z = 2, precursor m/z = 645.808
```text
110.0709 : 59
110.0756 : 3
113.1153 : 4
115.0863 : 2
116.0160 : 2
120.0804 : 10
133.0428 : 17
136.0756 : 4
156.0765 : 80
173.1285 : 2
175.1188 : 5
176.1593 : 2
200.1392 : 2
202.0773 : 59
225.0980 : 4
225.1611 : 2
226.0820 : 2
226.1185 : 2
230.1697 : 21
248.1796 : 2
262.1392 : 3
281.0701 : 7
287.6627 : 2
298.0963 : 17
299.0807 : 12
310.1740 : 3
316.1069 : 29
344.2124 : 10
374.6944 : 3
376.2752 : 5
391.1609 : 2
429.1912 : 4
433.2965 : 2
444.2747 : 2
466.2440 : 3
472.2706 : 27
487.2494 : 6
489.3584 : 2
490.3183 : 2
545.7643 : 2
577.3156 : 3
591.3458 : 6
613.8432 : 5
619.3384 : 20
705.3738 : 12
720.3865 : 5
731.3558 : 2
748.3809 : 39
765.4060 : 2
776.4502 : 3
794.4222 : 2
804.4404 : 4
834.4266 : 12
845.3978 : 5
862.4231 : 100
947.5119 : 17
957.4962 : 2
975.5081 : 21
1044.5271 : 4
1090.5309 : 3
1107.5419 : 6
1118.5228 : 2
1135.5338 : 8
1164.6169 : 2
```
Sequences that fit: {"(tmt)-NQFENIC(cam)H": 0.99}
Calculated monoisotopic mass: 1289.6026 Da
Intensity explained: 73%
Bonds covered: 7 of 7
Neutral mass: 1289.601 Da
Specificity: one end was not made by the enzyme
Order not shown by the fragments: none
Peaks accounted for: 156.0765 y1, 316.1069 y2, 429.1912 y3, 344.2124 b1, 472.2706 b2, 619.3384 b3, 748.3809 b4, 862.4231 b5, 975.5081 b6, 1135.5338 b7, 298.0963 y2-H2O, 731.3558 b4-NH3, 845.3978 b5-NH3, 957.4962 b6-H2O, 444.2747 a2, 591.3458 a3, 720.3865 a4, 834.4266 a5, 947.5119 a6, 1107.5419 a7, 391.1609 int FEN, 110.0709 H immonium, 120.0804 F immonium, 133.0428 C(cam) immonium, 230.1697 intact tag

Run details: Taxonomy: Chryseobacterium sp. P567. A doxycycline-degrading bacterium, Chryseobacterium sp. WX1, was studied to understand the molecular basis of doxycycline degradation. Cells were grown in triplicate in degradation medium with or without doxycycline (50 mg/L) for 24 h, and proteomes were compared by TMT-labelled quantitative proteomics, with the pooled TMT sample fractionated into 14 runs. The sample was digested using trypsin. Fragment spectra were generated by HCD and measured on Orbitrap Exploris 480.